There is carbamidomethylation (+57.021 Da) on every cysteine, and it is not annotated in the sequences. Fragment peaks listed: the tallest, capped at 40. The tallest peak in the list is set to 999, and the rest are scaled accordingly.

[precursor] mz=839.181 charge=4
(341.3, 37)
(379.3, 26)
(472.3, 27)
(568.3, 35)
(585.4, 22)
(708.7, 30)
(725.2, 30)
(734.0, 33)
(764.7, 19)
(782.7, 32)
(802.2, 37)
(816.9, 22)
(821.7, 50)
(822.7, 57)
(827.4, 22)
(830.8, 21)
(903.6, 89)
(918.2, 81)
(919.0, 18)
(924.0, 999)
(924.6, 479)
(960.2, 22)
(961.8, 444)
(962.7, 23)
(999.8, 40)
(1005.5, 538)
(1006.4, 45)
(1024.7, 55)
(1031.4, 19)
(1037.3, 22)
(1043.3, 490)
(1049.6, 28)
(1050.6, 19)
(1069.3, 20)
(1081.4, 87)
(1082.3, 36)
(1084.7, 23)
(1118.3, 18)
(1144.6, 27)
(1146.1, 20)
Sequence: LNLMIPSSSHLIELYNICSHPQANIYTPK
Conf.: near certain
Formula: C150H237N39O44S2 | Bond coverage: 8 of 28 | Source protein: Uncharacterized protein (NWMN_2580, A0A0H3KAX6) | Position in protein: 7-35 | Species: Staphylococcus aureus | Precursor neutral mass: 3352.695 Da
Fragment ions: [(924.0, "y24+++"), (1005.5, "y26+++"), (1043.3, "y27+++"), (961.8, "y25+++"), (903.6, "y15++"), (1081.4, "y18++"), (918.2, "y24-H2O+++ or y24-NH3+++"), (1024.7, "y17++"), (341.3, "b3"), (568.3, "b5-NH3"), (472.3, "b4"), (960.2, "y16++"), (585.4, "b5")]

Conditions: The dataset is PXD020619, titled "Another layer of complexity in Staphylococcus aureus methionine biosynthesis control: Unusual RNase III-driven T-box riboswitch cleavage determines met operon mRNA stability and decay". The sample was sourced from Staphylococcus aureus subsp. aureus str. Newman. enzyme=trypsin. These are CID spectra. Expect fragment mass errors of up to 0.5 m/z.